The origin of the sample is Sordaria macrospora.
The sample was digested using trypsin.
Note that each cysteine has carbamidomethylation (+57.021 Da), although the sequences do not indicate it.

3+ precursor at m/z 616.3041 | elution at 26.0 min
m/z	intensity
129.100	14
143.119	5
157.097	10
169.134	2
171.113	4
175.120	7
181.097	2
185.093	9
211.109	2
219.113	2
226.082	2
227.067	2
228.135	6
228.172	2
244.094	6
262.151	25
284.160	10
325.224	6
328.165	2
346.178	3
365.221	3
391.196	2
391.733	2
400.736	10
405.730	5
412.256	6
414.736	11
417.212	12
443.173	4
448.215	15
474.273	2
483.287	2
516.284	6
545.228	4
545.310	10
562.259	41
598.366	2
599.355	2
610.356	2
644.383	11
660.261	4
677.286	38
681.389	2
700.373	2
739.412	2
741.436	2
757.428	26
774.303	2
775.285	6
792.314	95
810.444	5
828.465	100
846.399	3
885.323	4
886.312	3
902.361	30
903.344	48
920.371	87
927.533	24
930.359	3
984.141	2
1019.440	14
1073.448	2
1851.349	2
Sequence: SPVKPTFAVQDDNGESR
Match confidence: 0.99
Precursor error: +2.6 ppm
Share of listed intensity explained: 88%
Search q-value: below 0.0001
Species: Sordaria macrospora
Precursor neutral mass: 1845.890 Da
Order not fixed by the main ion series: S1-P2, P5-T6
Labelled peaks:
mz,ion
828.47,b8
792.31,y7
920.37,y8
903.34,y8-17
562.26,y5
677.29,y6
902.36,y8-18
757.43,b7
262.15,y2
927.53,b9
448.22,y4
1019.44,y9
417.21,internal PTFA
414.74,b8^2
157.10,a2
284.16,b3
185.09,b2
175.12,y1
775.29,y7-17
412.26,b4
325.22,internal PVK
244.09,internal QD
228.14,internal VQ
516.28,internal PTFAV
405.73,b8-18^2
143.12,internal AV-28
810.44,b8-18
545.23,y5-17
171.11,internal AV
660.26,y6-17
346.18,internal PTF
739.41,b7-18
610.36,b6
774.30,y7-18
391.20,y3
474.27,internal KPTF
328.17,internal PTF-18
1073.45,y10-17
228.17,internal VK
219.11,internal FA